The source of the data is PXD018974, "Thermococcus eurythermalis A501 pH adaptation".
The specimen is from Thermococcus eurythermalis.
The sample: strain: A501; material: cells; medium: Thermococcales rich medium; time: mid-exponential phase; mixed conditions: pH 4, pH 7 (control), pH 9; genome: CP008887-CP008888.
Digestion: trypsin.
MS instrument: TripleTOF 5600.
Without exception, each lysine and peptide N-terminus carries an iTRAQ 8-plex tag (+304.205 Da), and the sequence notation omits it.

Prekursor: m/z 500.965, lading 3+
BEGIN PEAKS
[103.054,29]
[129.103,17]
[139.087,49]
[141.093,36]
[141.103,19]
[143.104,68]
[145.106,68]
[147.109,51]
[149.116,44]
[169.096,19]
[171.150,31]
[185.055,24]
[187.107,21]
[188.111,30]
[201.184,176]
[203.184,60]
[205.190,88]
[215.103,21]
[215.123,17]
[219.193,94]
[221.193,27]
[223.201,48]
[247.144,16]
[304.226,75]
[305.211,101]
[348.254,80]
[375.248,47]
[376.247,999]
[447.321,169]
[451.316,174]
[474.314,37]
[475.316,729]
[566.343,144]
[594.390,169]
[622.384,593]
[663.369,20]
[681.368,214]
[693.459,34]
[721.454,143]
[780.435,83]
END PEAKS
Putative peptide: AVFVVDDK
Posterior probability: 0.99
Close rivals: none found
PTMs: only the fixed ones
Molecular formula: C55[13C]14H113N15[15N]2O19
Monoisotopic mass: 1499.8809 Da
Share of listed intensity explained: 76%
Protein match: Peroxiredoxin (TEU_09150, A0A097QVH8)
Protein positions: 122-129
Measured neutral mass: 1499.873 Da
Matched peaks:
int VD-CO	187.107
int VD	215.103
int VF	247.144
cleaved tag	305.211
a1	348.254
b1	376.247
a2	447.321
y1	451.316
b2	475.316
y2	566.343
a3	594.390
b3	622.384
y3	681.368
a4	693.459
b4	721.454
y4	780.435